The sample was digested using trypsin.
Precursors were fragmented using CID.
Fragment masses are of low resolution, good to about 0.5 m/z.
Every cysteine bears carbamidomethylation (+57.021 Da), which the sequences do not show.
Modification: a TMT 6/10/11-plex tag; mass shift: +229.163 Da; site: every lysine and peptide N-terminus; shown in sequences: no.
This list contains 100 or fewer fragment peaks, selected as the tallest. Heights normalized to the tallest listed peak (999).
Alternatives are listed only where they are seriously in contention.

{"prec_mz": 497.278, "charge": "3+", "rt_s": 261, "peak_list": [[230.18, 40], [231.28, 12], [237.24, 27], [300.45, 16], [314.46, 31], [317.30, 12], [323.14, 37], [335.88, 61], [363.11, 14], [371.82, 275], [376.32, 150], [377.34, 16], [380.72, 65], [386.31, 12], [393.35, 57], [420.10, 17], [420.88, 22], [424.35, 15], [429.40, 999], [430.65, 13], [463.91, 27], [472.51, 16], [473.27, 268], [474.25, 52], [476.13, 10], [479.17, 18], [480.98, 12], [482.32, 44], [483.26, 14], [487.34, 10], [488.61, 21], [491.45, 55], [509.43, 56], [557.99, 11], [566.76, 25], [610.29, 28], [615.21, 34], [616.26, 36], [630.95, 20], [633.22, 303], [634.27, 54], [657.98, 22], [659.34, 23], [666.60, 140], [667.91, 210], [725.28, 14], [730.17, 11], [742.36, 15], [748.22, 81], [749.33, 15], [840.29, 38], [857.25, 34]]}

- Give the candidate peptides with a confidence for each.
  {"RIQDDCPK": 0.99}

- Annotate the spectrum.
  y1 = 376.32, y2 = 473.27, y2(2+) = 237.24, y3 = 633.22, y4 = 748.22, b4(2+) = 371.82, b5 = 857.25, b5(2+) = 429.40, b6(2+) = 509.43, y3-H2O = 615.21, y3-NH3 = 616.26, b3-NH3 = 610.29, y1 M+1 = 377.34, y2 M+1 = 474.25, y3 M+1 = 634.27, y4 M+1 = 749.33

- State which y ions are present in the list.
  y1, y2, y3 and y4.

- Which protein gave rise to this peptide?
  Type-1 angiotensin II receptor (AGTR1, P30556), residues 13 to 20.

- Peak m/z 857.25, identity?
  It is b5 at m/z 857.25: the first 5 residues (RIQDD), charge 1+.